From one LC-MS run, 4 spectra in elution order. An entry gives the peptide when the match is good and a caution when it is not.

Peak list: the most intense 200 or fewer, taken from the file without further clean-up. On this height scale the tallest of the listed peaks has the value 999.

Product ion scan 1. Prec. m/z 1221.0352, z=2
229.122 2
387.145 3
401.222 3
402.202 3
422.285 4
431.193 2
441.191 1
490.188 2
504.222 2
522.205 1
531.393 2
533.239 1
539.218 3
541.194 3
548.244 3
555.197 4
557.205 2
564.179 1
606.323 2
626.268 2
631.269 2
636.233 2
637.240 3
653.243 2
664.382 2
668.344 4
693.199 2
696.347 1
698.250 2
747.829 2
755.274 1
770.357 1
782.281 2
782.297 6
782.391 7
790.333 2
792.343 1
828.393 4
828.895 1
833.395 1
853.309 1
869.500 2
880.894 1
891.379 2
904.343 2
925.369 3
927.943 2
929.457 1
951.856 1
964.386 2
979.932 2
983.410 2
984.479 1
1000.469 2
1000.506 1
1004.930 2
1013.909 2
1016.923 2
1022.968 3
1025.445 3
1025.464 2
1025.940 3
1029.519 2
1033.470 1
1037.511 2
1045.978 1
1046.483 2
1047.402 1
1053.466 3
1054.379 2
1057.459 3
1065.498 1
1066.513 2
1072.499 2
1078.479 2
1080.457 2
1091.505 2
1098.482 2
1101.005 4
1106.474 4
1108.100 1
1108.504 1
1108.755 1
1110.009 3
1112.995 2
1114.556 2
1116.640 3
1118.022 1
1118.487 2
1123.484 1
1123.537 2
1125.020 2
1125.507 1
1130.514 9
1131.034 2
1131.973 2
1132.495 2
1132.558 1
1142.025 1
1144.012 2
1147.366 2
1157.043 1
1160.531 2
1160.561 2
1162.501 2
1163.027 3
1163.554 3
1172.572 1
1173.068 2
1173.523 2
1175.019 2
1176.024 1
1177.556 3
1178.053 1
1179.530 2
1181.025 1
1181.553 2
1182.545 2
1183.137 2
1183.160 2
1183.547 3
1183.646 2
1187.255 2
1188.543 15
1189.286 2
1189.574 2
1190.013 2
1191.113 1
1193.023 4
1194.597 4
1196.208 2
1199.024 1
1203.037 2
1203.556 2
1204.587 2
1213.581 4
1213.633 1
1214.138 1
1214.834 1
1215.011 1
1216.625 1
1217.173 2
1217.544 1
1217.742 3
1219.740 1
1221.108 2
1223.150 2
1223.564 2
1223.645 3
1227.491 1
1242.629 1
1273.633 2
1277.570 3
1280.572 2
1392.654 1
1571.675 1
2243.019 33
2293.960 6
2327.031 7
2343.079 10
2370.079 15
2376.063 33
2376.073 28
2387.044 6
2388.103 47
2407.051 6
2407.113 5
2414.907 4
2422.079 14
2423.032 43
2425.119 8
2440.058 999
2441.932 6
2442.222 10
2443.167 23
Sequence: DLYM[+15.9949]NESNNQGGTAFNMDKFK picked at isotope +1
ID confidence: 25%
Runners-up: DLYMNESNNQGGTAFNM[+15.9949]DKFK picked at isotope +1, probability 25%
Localization is not certain.
Identified fragments, taking the likeliest candidate:
- b2, 229.12
- b4, 539.22
- b5-17, 636.23
- b5-17 13C, 637.24
- y5, 668.34
- b6, 782.30
- y6, 782.39
- y7, 929.46
- y8, 1000.51
- y19^2, 1106.47
- y20^2, 1163.03
- b20, 2293.96
- precursor, 2440.06

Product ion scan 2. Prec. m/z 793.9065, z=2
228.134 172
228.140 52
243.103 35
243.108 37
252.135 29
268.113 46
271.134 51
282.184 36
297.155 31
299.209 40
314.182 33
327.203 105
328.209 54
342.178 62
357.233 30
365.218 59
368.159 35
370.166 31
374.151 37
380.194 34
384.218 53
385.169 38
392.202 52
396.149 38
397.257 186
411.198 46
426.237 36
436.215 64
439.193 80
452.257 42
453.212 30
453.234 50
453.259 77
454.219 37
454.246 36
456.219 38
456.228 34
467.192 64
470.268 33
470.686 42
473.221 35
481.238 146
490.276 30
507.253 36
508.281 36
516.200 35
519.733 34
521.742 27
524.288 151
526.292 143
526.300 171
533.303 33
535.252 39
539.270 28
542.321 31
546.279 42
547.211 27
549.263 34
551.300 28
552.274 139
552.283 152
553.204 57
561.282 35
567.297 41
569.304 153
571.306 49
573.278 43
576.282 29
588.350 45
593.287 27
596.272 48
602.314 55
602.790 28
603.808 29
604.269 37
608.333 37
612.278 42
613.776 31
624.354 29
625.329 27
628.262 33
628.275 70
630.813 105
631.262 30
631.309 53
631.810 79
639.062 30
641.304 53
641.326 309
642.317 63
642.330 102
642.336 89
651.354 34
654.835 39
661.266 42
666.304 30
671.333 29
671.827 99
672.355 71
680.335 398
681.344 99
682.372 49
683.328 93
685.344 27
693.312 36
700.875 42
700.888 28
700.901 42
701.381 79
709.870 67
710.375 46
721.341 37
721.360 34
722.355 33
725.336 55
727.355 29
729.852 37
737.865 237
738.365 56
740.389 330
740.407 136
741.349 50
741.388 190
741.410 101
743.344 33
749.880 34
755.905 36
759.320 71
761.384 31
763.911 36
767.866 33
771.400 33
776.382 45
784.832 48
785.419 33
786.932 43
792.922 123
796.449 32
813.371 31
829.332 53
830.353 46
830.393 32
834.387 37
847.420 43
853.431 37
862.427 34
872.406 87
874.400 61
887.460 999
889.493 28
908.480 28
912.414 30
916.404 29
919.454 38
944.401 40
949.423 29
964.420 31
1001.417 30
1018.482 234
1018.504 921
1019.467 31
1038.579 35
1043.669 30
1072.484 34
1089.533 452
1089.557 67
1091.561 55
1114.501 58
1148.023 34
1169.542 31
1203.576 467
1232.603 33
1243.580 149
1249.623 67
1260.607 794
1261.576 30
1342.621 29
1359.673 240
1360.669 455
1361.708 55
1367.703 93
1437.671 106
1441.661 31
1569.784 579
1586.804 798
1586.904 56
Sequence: not identified

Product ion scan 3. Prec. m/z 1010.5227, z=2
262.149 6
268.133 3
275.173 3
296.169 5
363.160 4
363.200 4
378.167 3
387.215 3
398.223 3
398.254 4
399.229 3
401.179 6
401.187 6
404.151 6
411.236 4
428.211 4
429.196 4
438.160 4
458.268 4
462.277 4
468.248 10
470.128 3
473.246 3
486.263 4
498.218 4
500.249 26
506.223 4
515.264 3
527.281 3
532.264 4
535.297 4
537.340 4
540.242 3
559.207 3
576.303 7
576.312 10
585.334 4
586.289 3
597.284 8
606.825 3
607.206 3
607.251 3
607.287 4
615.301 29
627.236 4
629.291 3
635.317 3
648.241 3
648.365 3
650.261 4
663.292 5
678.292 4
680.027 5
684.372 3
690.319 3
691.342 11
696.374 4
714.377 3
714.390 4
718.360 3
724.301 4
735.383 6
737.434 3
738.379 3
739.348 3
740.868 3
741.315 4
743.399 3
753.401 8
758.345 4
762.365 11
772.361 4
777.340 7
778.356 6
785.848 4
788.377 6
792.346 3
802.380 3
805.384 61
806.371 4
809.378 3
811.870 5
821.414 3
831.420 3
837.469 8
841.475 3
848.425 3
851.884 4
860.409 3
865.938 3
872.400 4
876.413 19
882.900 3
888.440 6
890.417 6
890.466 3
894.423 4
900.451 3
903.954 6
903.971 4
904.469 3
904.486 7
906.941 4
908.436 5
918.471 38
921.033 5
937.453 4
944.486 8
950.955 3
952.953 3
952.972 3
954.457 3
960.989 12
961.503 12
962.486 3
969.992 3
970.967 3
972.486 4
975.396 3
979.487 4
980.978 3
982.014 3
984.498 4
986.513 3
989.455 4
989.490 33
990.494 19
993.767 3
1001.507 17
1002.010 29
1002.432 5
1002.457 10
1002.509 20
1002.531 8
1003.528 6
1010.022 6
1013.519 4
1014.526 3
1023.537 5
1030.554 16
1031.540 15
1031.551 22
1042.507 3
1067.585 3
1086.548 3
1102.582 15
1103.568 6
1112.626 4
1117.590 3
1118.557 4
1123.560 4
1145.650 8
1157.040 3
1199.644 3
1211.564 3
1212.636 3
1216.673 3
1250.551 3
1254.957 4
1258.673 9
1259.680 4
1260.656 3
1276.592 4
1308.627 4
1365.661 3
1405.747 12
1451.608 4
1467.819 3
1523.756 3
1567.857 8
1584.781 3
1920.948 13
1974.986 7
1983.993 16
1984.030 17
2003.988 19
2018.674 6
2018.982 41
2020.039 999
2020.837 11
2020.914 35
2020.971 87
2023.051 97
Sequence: VPTSTEFNILINN[+0.9840]NTVSR
ID confidence: 45%
Runners-up: VPTSTEFNILINNN[+0.9840]TVSR, probability 40%
Localization is not certain.
Identified fragments, taking the likeliest candidate:
- y2, 262.15
- b5-18, 468.25
- b5, 486.26
- y5, 576.31
- b6-18, 597.28
- b6, 615.30
- y6, 691.34
- b7, 762.37
- y7, 805.38
- b8, 876.41
- y8-18, 900.45
- y16-17^2, 903.95
- y8, 918.47
- y17^2, 960.99
- a9, 961.50
- b9, 989.49
- b9 13C, 990.49
- precursor-17^2, 1002.01
- precursor-17^2 13C, 1002.51
- y9, 1031.55
- b10, 1102.58
- y11, 1258.67
- y11 13C, 1259.68
- y12, 1405.75
- precursor, 2020.04

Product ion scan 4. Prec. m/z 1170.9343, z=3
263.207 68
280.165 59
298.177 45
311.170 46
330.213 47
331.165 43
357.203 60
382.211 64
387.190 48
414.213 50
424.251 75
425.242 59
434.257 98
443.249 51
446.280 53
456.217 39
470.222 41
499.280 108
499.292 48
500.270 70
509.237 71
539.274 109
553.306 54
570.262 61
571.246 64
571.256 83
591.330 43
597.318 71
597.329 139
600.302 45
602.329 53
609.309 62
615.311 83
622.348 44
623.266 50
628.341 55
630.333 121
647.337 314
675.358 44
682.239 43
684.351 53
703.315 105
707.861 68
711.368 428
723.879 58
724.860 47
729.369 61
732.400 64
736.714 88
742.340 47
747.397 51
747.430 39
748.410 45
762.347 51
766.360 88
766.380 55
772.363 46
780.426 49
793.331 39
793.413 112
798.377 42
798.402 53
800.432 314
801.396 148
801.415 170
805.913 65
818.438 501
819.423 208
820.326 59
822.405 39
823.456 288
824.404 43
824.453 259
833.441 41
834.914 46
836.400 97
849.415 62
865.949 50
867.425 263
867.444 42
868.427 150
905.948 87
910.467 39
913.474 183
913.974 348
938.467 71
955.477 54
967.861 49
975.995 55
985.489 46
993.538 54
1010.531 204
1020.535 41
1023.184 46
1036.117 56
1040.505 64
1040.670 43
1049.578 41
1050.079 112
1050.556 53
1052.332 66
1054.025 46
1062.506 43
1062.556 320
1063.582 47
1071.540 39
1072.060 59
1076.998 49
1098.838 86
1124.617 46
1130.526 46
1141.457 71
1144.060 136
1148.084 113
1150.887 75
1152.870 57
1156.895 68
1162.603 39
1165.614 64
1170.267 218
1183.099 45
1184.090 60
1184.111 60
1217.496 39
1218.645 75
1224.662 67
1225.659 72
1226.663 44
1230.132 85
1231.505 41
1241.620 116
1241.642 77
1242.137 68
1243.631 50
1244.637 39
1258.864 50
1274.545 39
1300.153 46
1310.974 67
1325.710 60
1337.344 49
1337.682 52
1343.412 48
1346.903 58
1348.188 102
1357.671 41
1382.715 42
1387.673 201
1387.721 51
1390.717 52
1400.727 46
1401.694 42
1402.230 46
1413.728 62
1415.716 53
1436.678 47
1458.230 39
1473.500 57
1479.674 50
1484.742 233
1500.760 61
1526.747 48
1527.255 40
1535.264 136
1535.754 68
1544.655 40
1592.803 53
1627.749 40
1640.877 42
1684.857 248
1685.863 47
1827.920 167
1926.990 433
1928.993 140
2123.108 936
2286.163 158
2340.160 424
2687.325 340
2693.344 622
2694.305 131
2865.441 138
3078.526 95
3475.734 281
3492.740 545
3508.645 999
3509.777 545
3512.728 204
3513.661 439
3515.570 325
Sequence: NITLGFTAPTEAGNPVTPTTSN[+0.9840]TTLWLNYSSIK
ID confidence: 35%
Runners-up: NITLGFTAPTEAGNPVTPTTSNTTLWLNYSSIK picked at isotope +1, probability 30%; NITLGFTAPTEAGN[+0.9840]PVTPTTSNTTLWLNYSSIK, probability 15%
Identified fragments, taking the likeliest candidate:
- internal PVT-18, 280.17
- internal PVT, 298.18
- b3-18, 311.17
- internal PTTS, 387.19
- internal WLN, 414.21
- b4-18, 424.25
- b4-17, 425.24
- y4, 434.26
- b5, 499.28
- y9-18^2, 553.31
- y5, 597.33
- b6-18, 628.34
- y6, 711.37
- b7, 747.40
- b8-18, 800.43
- b8-17, 801.42
- y14-18^2, 805.91
- b8, 818.44
- y16^2, 913.97
- y17-18^2, 955.48
- y8, 1010.53
- y19-17^2, 1054.03
- y19^2, 1062.56
- y21^2, 1148.08
- y10, 1224.66
- y10 13C, 1225.66
- y10 13C2, 1226.66
- y11, 1325.71
- y26^2, 1382.72
- b14, 1387.67
- b15, 1484.74
- y29-17^2, 1526.75
- y29-17^2 13C, 1527.26
- y29^2, 1535.26
- y29^2 13C, 1535.75
- b17, 1684.86
- b17 13C, 1685.86
- b26, 2687.33
- y25, 2693.34
- y27, 2865.44

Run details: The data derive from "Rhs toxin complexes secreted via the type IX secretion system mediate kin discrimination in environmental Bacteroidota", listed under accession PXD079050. The origin of the sample is Chryseobacterium nematophagum. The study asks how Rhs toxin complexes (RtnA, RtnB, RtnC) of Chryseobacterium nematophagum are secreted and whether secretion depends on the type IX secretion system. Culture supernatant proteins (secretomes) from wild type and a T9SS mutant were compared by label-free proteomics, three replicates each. The sample: material: culture supernatant (secreted proteins); genotype: wild type; time: overnight culture; extract: TCA precipitation. Proteins were cut into peptides with trypsin. Acquired on timsTOF HT.